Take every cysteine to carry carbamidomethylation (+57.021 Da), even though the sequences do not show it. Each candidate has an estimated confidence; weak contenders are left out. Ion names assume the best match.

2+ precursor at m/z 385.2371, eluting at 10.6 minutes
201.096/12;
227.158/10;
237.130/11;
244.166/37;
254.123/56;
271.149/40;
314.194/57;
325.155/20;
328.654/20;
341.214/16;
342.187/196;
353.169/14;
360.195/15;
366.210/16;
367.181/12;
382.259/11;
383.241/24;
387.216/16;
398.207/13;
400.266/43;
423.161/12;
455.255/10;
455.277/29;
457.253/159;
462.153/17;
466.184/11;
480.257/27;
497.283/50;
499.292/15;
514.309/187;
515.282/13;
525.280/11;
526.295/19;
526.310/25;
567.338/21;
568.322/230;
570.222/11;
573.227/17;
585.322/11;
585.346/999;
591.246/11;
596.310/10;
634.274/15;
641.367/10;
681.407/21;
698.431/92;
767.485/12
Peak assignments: 244.166 -> y2, 400.266 -> y3, 514.309 -> y4, 585.346 -> y5, 698.431 -> y6, 526.310 -> b5, 382.259 -> y3-H2O, 383.241 -> y3-NH3, 497.283 -> y4-NH3, 568.322 -> y5-NH3, 681.407 -> y6-NH3, 271.149 -> internal-NR, 342.187 -> internal-ANR
Rank 1: ALANRPK
Chance of being right: 99%
Elemental formula: C33H60N12O9; Cleavages seen: 5 of 6

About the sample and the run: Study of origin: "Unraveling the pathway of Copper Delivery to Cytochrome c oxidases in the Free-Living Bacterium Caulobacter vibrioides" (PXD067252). Source organism: Caulobacter vibrioides NA1000. Enzyme: trypsin. Instrument for these spectra: timsTOF Pro.